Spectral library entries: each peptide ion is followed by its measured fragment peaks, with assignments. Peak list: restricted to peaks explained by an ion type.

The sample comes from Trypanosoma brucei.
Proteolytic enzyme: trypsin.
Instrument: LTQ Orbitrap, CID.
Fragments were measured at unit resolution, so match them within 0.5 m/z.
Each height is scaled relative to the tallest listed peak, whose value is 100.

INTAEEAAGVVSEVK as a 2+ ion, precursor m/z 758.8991
357.3 13 y3-H2O
462.3 44 y4
511.2 26 b5-H2O
561.4 44 y5
711.4 13 b7-H2O
717.5 100 y7
749.6 31 prec-H2O^2
788.5 36 y8
859.4 33 y9
956.3 38 b10
988.6 55 y10
1037.4 32 b11-H2O
1038.4 16 b11-H2O M+1
1055.4 48 b11
1117.5 23 y11
1142.6 14 b12
1188.6 13 y12
1253.6 28 b13-H2O
1289.7 13 y13
1370.6 15 b14
Match probability: 0.99

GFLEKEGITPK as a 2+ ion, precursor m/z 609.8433
244.2 18 y2
301.3 8 b3-NH3
345.3 19 y3
507.9 31 y9^2
515.4 21 y5
600.8 100 prec-H2O^2
644.4 32 y6
686.4 15 b6-H2O
704.3 11 b6
761.2 10 b7
874.6 22 b8
875.6 10 b8 M+1
901.4 20 y8
957.5 9 b9-H2O
975.4 43 b9
976.4 14 b9 M+1
1014.7 9 y9
Match probability: 0.99

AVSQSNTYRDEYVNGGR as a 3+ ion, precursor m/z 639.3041
403.3 14 y4
502.3 22 y5
533.7 19 y9^2
582.9 86 y15^3
615.1 23 y10^2
626.6 55 b11^2
665.3 23 y6 or y11^2
707.9 45 b12^2
722.7 26 y12^2
757.5 49 b13^2
766.2 64 y13^2
830.2 18 y14^2
873.5 100 y15^2
909.5 7 y8
Match probability: 0.99